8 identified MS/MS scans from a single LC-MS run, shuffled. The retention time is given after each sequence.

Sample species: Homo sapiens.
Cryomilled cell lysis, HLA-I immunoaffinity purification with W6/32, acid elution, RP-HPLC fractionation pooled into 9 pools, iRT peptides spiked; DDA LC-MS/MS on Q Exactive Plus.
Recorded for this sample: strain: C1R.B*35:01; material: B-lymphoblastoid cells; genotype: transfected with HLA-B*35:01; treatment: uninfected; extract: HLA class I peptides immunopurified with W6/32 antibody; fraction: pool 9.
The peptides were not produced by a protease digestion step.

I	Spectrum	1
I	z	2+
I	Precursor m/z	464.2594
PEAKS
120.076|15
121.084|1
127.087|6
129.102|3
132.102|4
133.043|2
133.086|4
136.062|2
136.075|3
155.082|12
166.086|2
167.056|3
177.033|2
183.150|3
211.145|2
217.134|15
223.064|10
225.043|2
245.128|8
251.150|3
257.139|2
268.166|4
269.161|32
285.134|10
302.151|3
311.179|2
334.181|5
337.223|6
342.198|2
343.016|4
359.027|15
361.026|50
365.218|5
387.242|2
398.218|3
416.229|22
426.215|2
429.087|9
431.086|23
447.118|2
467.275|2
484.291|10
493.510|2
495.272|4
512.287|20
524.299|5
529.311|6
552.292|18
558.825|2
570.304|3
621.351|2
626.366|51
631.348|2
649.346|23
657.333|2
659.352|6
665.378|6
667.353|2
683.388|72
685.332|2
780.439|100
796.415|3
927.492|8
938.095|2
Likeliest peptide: FPGPIFHL 0.99
Matched peaks:
132.102 y1
269.161 y2
416.229 y3
529.311 y4
626.366 y5
683.388 y6
342.198 y6^2+
780.439 y7
245.128 b2
302.151 b3
512.287 b5
659.352 b6
796.415 b7
251.150 y2-H2O
398.218 y3-H2O
217.134 a2
484.291 a5
127.087 int PG-CO
155.082 int PG
183.150 int PI-CO
211.145 int PI
257.139 int FH-CO
268.166 int GPI
285.134 int FH
365.218 int PGPI
495.272 int PIFH
649.346 int PGPIFH
RT: 65.1 min

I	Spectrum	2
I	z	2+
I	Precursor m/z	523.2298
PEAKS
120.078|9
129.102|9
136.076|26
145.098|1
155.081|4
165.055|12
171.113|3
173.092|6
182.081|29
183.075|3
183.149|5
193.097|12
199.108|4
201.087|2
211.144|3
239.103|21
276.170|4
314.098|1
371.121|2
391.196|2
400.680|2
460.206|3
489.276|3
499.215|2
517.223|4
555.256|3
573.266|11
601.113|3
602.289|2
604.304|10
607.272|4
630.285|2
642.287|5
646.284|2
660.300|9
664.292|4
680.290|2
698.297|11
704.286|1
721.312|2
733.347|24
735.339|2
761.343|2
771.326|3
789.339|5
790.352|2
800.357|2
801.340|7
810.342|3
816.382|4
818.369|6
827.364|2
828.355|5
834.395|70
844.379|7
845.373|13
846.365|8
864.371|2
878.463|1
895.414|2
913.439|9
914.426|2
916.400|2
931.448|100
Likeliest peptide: EAFKDSEGY 0.99
Matched peaks:
182.081 y1
239.103 y2
698.297 y6
845.373 y7
916.400 y8
201.087 b2
864.371 b8
680.290 y6-H2O
827.364 y7-H2O
183.075 b2-H2O
573.266 b5-H2O
660.300 b6-H2O
789.339 b7-H2O
846.365 b8-H2O
173.092 a2
391.196 int FKD
460.206 int KDSE
120.078 imm F
136.076 imm Y
RT: 29.2 min

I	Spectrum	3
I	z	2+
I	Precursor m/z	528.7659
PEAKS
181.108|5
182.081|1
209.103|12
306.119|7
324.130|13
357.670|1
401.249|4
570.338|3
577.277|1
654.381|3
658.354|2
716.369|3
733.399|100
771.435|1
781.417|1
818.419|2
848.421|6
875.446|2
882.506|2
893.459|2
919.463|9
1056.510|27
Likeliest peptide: HADPRIQGY 0.99
Matched peaks:
182.081 y1
733.399 y6
848.421 y7
919.463 y8
209.103 b2
324.130 b3
577.277 b5
818.419 b7
875.446 b8
716.369 y6-NH3
306.119 b3-H2O
181.108 a2
RT: 24.6 min

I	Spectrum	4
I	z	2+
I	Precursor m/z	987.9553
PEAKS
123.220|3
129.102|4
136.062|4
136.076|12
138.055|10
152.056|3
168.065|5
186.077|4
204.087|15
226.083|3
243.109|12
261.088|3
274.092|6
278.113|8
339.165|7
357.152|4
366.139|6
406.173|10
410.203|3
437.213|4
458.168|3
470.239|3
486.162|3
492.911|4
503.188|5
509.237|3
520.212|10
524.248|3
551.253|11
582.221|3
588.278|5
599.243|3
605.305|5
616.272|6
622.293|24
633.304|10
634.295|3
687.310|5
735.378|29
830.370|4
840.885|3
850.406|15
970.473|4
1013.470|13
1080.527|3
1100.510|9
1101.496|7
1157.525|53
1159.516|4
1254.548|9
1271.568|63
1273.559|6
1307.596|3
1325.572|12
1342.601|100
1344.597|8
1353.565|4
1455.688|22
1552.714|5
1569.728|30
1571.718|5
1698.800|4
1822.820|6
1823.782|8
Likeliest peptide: YNQNLANGSYDLANRDF 0.99
Matched peaks:
437.213 y3
551.253 y4
622.293 y5
735.378 y6
850.406 y7
1013.470 y8
1100.510 y9
1157.525 y10
1271.568 y11
1342.601 y12
1455.688 y13
1569.728 y14
278.113 b2
406.173 b3
520.212 b4
633.304 b5
1254.548 y11-NH3
1325.572 y12-NH3
1552.714 y14-NH3
840.885 y15-NH3^2+
261.088 b2-NH3
503.188 b4-NH3
616.272 b5-NH3
687.310 b6-NH3
605.305 a5
243.109 int NQ
357.152 int NQN
470.239 int NQNL
136.076 imm Y
RT: 50.7 min

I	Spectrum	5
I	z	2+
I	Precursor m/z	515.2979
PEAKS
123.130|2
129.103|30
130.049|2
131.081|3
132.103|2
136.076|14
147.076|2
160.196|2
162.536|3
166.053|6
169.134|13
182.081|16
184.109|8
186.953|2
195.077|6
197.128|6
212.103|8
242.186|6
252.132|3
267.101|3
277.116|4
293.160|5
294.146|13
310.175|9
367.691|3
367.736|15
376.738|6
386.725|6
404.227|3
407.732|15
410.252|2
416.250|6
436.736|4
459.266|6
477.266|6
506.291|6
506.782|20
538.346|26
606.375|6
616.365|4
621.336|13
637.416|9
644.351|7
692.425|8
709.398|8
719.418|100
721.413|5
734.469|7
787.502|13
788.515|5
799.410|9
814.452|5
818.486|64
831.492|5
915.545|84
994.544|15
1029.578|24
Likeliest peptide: NPVGRPVKY 0.99
Matched peaks:
182.081 y1
310.175 y2
506.291 y4
719.418 y6
818.486 y7
915.545 y8
212.103 b2
621.336 b6
195.077 b2-NH3
293.160 b3-H2O
294.146 b3-NH3
831.492 b8-NH3
416.250 b8-NH3^2+
184.109 a2
506.782 prec-NH3^2+
1029.578 prec
169.134 int PV-CO
197.128 int PV
410.252 int PVGR
136.076 imm Y
RT: 22.9 min

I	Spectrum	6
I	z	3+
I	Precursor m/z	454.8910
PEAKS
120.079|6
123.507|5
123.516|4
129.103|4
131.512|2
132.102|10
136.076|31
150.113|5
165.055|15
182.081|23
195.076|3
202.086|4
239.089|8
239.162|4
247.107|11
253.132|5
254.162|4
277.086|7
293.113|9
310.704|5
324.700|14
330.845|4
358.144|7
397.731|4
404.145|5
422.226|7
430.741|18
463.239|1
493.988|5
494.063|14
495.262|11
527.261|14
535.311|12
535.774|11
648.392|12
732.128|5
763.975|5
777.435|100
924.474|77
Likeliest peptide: HGRAILEM(ox)EQY 0.99
Matched peaks:
182.081 y1
422.226 b4
535.311 b5
648.392 b6
324.700 b6^2+
777.435 b7
924.474 b8
527.261 b9^2+
293.113 y2-NH3
277.086 int EM(ox)
136.076 imm Y
RT: 30.2 min

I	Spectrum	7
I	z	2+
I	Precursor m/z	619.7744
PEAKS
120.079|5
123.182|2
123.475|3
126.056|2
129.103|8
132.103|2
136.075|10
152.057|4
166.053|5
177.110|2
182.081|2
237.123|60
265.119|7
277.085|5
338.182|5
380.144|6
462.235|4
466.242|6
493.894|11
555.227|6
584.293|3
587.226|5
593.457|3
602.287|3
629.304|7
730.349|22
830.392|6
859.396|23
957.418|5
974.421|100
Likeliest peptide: TYDETYQRY 0.99
Matched peaks:
182.081 y1
338.182 y2
466.242 y3
629.304 y4
730.349 y5
859.396 y6
974.421 y7
265.119 b2
380.144 b3
237.123 a2
136.075 imm Y
RT: 30.8 min

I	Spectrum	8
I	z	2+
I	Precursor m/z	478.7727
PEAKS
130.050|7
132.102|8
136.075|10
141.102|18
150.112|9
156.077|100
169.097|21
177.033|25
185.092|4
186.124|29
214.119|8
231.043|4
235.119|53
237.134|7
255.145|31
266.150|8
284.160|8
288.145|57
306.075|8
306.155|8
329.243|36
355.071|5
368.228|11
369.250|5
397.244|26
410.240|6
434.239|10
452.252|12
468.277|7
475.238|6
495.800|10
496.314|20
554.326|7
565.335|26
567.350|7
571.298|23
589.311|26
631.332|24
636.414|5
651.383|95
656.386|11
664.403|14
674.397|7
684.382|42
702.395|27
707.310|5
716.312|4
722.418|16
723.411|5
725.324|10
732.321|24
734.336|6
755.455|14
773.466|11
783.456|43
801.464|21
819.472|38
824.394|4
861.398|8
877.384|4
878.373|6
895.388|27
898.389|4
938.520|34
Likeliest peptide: HPAPSVIVH 0.99
Matched peaks:
156.077 y1
255.145 y2
368.228 y3
554.326 y5
651.383 y6
722.418 y7
819.472 y8
410.240 y8^2+
235.119 b2
306.155 b3
589.311 b6
702.395 b7
801.464 b8
237.134 y2-H2O
288.145 b3-H2O
571.298 b6-H2O
684.382 b7-H2O
783.456 b8-H2O
674.397 a7
773.466 a8
141.102 int PA-CO
169.097 int PA
185.092 int PS
266.150 int PAP
284.160 int PSV
397.244 int PSVI
452.252 int PAPSV
496.314 int PSVIV
565.335 int PAPSVI
RT: 24.6 min